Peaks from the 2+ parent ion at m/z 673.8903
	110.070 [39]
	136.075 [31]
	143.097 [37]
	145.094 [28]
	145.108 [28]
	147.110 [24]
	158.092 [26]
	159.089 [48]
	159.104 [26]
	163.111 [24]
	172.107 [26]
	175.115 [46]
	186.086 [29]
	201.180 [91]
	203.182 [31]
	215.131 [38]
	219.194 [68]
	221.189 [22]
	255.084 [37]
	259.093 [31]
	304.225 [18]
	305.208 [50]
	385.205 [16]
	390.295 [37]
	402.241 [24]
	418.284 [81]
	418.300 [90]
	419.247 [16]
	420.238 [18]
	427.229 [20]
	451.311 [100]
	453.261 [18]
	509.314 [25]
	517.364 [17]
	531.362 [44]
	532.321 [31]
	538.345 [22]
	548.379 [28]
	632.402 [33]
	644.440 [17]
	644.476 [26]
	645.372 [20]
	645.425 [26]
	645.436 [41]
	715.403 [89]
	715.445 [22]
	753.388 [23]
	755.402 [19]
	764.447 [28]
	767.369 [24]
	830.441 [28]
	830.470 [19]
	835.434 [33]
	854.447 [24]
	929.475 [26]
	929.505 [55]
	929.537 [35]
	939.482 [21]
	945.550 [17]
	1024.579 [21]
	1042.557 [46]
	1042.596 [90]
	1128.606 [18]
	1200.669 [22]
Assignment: (+304.21)-IVDAIENLR
Reliability: 95%
Formula: C52[13C]7H103N16[15N]O18
Calculated monoisotopic mass: 1345.7872 Da
Precursor mass error: -15.7 ppm
Intensity explained: 21%
Backbone bonds with an ion: 4 of 8
From protein: ATP-dependent 6-phosphofructokinase (PFK, A0A445AYA2)
Position in protein: 178-186
Species: Arachis hypogaea
Order not shown by the fragments: A4-E6, N7-R9
Matched peaks: y(1)-NH3 158.092, a(1) 390.295, y(3) 402.241, b(1) 418.300, b(2) 517.364, b(3) 632.402, y(6) 715.403, y(7) 830.441, y(8) 929.505, b(6) 945.550, b(7)-NH3 1042.557

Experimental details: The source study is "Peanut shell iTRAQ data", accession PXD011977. Sample source (organism): Arachis hypogaea. The peptides come from proteins digested with trypsin. MS/MS acquired on TripleTOF 5600.